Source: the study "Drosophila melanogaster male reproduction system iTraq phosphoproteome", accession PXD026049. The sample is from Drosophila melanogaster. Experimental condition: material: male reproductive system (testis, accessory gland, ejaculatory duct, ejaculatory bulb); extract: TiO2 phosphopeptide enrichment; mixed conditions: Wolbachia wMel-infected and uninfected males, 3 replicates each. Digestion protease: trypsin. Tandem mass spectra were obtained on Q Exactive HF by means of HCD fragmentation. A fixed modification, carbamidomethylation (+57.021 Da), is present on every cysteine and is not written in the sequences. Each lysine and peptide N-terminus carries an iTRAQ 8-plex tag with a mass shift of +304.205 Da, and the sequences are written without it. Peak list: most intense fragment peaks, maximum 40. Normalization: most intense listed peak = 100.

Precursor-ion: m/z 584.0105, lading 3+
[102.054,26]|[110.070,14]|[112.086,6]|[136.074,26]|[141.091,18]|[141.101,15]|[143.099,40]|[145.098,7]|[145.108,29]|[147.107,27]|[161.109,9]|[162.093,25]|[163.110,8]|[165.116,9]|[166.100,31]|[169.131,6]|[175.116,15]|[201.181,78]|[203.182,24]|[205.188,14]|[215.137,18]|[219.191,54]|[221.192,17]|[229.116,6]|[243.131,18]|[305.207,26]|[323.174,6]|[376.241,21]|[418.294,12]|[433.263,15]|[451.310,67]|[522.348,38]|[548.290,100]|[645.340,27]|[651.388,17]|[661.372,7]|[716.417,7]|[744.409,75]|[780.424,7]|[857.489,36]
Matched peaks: y1 +K (451.310), y2 +A (522.348), y3 +E (651.388), y4 +E (780.424), b1 +A (376.241), b2 +G (433.263), b3 +D (548.290), b4 +P (645.340), b5 +V (744.409), b6 +I (857.489), a5 (716.417), imm(E) (102.054), whole tag (305.207)
Top candidate: AGDPVILEEAK
ID confidence: 99%
Formula: C64[13C]14H132N18[15N]2O24; Calculated mass: 1749.0134 Da; Share of listed intensity explained: 46%; Backbone bonds with an ion: 10 of 10; Source protein: Aldo-keto reductase 1B (Ar1, M9PF61); Protein positions: 256-266; Neutral mass: 1749.010 Da; Order taken from the database: none